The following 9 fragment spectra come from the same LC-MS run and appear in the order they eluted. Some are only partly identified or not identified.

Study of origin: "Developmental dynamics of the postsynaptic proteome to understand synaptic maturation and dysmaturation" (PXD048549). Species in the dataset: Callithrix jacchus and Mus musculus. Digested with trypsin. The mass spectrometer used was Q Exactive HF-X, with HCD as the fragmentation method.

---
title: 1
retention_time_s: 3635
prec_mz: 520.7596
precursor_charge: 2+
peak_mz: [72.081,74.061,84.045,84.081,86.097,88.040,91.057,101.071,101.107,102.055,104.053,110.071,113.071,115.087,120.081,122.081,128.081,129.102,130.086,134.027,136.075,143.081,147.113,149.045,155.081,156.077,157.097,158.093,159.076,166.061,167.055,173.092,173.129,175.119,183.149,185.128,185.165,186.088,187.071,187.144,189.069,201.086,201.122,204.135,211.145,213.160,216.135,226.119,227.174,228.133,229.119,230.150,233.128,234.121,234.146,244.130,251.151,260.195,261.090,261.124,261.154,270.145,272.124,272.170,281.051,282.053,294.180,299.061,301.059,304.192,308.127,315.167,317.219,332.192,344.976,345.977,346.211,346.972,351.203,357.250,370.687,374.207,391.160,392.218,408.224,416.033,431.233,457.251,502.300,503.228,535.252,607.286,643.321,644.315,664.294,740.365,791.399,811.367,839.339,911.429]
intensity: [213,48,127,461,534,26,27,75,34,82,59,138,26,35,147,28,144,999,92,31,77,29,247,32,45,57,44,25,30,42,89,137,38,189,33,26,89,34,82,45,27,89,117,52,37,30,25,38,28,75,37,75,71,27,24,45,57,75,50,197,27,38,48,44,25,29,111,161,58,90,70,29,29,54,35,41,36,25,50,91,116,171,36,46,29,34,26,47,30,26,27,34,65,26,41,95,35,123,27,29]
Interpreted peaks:
147.11: y1 +K
308.13: y2 +C[+58.0055]
535.25: y4 +NL
664.29: y5 +E
811.37: y6 +F
230.15: b2 +TK
129.10: y1-H2O
130.09: y1-NH3
74.06: a1
84.05: immonium E-H2O
84.08: immonium K-NH3
86.10: immonium L/I
101.11: immonium K
102.06: immonium E
120.08: immonium F
Peptide call: TKFENLC[+58.0055]K - 95%

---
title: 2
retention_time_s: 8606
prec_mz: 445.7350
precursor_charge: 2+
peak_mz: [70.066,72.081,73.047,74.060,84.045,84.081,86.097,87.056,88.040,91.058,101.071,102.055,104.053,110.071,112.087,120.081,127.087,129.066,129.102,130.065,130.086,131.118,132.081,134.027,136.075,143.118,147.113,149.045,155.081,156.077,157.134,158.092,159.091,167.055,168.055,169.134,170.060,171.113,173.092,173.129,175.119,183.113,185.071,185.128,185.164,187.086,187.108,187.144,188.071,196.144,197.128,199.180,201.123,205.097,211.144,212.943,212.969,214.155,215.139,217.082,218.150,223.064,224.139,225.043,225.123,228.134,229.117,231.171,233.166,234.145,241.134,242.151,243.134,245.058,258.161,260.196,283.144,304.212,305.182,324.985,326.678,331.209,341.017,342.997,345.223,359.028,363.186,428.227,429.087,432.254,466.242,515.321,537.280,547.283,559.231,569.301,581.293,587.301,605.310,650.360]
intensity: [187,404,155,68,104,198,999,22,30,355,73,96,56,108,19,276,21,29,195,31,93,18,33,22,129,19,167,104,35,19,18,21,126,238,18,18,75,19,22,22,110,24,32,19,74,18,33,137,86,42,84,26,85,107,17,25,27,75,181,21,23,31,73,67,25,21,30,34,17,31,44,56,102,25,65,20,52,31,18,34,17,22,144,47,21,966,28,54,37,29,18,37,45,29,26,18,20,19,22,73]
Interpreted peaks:
147.11: y1 +K
363.19: y3 +TD
605.31: y5 +EL
129.10: y1-H2O
130.09: y1-NH3
587.30: y5-H2O
258.16: a2
72.08: immonium V
74.06: immonium T
84.05: immonium E-H2O
84.08: immonium K-NH3
86.10: immonium L/I
88.04: immonium D
102.06: immonium E
159.09: immonium W
Peptide call: WVELTDK - 75%; or other - 25%

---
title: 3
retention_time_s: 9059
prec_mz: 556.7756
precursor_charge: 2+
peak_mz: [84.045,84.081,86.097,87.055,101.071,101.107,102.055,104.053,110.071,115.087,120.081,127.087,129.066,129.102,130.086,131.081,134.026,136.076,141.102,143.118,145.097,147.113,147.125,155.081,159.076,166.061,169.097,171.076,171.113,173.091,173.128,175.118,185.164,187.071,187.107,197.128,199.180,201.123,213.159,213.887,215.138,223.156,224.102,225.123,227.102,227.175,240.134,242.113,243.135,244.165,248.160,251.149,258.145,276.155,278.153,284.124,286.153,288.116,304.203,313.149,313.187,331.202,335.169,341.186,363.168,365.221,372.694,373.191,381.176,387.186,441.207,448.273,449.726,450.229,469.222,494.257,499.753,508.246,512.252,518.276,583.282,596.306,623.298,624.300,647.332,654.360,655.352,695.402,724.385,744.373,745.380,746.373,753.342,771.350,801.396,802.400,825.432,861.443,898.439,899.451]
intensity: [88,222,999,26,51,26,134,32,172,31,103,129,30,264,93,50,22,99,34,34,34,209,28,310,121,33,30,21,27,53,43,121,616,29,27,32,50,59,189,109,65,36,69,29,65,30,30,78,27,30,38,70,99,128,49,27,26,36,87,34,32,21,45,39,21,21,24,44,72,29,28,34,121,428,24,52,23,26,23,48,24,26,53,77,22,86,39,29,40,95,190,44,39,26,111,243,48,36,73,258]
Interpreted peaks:
147.11: y1 +K
248.16: y2 +T
448.27: y4 +SL
724.39: y6 +FE
825.43: y7 +T
159.08: b2 +TG
288.12: b3 +E
129.10: y1-H2O
130.09: y1-NH3
469.22: y8-NH3++
131.08: a2
84.05: immonium E-H2O
84.08: immonium K-NH3
86.10: immonium L/I
101.11: immonium K
102.06: immonium E
120.08: immonium F
Peptide call: TGETFESLTK - 99%

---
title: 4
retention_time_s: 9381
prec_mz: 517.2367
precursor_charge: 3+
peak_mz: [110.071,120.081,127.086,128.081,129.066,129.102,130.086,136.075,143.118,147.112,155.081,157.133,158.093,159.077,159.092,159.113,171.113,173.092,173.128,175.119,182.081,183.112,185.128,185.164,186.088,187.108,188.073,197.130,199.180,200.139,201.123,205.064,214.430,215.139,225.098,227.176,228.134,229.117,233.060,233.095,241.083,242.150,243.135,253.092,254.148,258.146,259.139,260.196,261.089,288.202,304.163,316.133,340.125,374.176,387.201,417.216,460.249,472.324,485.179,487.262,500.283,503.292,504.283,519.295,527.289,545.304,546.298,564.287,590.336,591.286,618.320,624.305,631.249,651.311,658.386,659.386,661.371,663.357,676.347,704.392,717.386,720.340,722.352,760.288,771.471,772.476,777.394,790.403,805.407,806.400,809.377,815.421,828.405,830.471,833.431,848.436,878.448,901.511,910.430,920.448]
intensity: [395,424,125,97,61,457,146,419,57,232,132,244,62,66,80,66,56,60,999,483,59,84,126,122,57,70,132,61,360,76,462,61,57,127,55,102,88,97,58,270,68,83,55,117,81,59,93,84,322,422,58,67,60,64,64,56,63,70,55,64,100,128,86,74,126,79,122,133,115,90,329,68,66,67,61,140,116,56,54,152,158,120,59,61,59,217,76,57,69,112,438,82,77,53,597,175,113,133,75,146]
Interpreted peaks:
147.11: y1 +K
260.20: y2 +L
519.30: y4 +MQ
590.34: y5 +A
661.37: y6 +A
790.40: y7 +E
253.09: b2 +DH
340.13: b3 +S
631.25: b5 +YQ
760.29: b6 +E
129.10: y1-H2O
130.09: y1-NH3
387.20: y7-NH3++
485.18: b4-H2O
225.10: a2
110.07: immonium H
136.08: immonium Y
Peptide call: DHSYQEEAAMQLK - 99%

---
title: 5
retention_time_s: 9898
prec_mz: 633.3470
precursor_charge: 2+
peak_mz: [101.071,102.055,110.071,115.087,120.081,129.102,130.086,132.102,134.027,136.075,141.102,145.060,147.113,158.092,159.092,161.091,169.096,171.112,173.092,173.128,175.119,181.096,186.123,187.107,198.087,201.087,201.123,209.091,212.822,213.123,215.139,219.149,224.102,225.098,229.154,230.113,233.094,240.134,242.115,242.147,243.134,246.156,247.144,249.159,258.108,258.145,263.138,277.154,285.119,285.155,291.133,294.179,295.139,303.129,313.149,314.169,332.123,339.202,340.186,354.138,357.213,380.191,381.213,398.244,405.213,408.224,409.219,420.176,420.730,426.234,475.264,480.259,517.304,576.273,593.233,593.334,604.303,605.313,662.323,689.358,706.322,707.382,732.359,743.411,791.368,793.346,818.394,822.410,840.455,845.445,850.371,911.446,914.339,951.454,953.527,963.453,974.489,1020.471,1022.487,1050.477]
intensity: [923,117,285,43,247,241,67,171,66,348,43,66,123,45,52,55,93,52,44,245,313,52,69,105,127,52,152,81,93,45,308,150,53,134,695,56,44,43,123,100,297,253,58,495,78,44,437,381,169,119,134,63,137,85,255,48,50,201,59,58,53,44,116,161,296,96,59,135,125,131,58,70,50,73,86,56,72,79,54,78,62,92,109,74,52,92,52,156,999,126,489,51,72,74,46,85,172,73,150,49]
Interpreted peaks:
175.12: y1 +R
246.16: y2 +A
517.30: y5 +GTL
743.41: y7 +PE
840.46: y8 +P
420.73: y8++
953.53: y9 +L
145.06: b2 +SG
242.12: b3 +P
313.15: b4 +A
426.23: b5 +L
158.09: y1-NH3
224.10: b3-H2O
295.14: b4-H2O
408.22: b5-H2O
285.16: a4
102.06: immonium E
Peptide call: SGPALPPEGTLAR - 99%

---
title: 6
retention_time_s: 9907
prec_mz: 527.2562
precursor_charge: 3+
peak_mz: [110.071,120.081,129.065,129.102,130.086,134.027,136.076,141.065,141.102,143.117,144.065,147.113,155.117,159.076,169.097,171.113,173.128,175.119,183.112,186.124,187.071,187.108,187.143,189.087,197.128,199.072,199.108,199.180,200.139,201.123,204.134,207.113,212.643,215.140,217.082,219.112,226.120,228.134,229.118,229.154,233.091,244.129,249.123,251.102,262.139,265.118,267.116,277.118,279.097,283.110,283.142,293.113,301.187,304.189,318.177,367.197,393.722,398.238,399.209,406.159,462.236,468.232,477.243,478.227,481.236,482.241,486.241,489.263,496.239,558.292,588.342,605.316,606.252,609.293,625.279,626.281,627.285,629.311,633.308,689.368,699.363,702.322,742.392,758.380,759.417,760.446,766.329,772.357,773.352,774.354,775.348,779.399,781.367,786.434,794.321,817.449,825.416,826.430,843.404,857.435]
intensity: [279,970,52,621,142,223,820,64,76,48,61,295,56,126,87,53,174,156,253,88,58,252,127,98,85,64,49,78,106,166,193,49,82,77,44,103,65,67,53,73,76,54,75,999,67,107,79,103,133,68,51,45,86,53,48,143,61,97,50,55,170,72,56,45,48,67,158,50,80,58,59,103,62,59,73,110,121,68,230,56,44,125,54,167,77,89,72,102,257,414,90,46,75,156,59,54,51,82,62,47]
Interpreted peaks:
147.11: y1 +K
262.14: y2 +D
489.26: y4 +NL
786.43: y7 +PTV
393.72: y7++
399.21: b3 +RNQ
486.24: b4 +S
633.31: b5 +F
794.32: b6 +C[+58.0055]
129.10: y1-H2O
130.09: y1-NH3
244.13: y2-H2O
468.23: b4-H2O
605.32: a5
766.33: a6
120.08: immonium F
Peptide call: RNQSFC[+58.0055]PTVNLDK - 99%

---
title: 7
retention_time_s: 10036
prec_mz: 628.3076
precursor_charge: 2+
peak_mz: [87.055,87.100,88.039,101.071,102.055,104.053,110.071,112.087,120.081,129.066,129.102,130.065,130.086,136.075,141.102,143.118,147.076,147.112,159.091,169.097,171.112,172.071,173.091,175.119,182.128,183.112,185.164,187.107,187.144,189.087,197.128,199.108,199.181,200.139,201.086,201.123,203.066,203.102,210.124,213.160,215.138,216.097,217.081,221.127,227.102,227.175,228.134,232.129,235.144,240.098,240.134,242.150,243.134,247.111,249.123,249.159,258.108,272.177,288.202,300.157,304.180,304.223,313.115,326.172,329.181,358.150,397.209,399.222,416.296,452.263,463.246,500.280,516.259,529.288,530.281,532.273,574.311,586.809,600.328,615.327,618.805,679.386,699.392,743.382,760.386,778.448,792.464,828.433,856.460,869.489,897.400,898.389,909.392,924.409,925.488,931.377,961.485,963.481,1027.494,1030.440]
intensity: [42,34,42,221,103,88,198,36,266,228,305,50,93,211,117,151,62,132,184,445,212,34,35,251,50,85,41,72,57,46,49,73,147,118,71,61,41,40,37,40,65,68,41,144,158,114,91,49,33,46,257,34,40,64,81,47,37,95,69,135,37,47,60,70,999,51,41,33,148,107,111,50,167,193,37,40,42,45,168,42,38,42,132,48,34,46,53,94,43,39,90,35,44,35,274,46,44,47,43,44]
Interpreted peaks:
175.12: y1 +R
529.29: y4 +PWA
600.33: y5 +A
699.39: y6 +V
828.43: y7 +E
925.49: y8 +P
463.25: y8++
129.07: b2 +GA
216.10: b3 +S
313.12: b4-H2O
101.07: a2
88.04: immonium D
102.06: immonium E
112.09: immonium R-NH3
159.09: immonium W
Peptide call: GASDPEVAPWAR - 99%

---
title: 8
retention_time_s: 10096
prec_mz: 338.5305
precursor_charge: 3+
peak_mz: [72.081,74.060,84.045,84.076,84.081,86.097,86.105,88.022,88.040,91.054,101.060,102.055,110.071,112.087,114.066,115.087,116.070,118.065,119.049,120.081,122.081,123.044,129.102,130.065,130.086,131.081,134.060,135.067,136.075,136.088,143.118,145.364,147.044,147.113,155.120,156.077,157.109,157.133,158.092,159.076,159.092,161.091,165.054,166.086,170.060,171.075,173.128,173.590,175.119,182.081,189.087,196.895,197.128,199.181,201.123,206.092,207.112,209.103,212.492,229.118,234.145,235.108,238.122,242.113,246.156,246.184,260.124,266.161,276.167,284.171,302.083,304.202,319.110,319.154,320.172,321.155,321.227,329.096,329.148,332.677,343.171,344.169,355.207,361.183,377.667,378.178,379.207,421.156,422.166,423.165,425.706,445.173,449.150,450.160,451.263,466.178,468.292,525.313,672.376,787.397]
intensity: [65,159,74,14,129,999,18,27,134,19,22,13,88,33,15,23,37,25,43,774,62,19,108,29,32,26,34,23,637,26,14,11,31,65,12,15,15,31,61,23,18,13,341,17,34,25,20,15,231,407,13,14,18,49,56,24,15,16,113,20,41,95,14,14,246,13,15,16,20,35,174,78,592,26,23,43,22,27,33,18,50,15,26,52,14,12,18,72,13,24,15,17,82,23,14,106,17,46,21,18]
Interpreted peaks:
147.11: y1 +K
74.06: y1++
284.17: y2 +H
355.21: y3 +A
468.29: y4 +L
525.31: y5 +G
672.38: y6 +F
787.40: y7 +D
129.10: y1-H2O
130.09: y1-NH3
266.16: y2-H2O
451.26: y4-NH3
199.18: a2
379.21: internal GLAH
84.08: immonium K-NH3
86.10: immonium L/I
88.04: immonium D
110.07: immonium H
120.08: immonium F
Peptide call: IIDFGLAHK - 90%; or LIDFGIAHK - 10%
I/L variants: identical fragment masses.

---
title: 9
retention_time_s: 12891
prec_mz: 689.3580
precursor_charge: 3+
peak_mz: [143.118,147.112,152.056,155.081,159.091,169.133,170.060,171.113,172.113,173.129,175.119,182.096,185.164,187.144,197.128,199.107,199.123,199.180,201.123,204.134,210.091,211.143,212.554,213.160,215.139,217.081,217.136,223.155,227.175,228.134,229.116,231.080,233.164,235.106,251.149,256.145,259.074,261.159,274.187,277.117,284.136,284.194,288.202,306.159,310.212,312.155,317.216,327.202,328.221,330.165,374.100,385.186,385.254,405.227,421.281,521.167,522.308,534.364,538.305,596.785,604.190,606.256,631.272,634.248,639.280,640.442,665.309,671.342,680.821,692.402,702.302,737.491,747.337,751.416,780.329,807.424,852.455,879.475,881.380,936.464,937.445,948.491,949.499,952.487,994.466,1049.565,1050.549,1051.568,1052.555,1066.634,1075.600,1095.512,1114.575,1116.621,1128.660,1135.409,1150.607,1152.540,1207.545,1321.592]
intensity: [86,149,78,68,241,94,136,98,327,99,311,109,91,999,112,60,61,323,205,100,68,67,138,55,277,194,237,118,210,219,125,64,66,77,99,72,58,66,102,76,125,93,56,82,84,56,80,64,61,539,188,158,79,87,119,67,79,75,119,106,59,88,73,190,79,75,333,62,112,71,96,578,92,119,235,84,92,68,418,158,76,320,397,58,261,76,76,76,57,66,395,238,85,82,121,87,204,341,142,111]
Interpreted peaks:
175.12: y1 +R
288.20: y2 +I
385.25: y3 +P
522.31: y4 +H
751.42: y6 +TQ
879.48: y7 +Q
1075.60: y9 +PV
538.31: y9++
217.14: a2
Peptide call: MIPC[+58.0055]DFLIPVQTQHPIR - 90%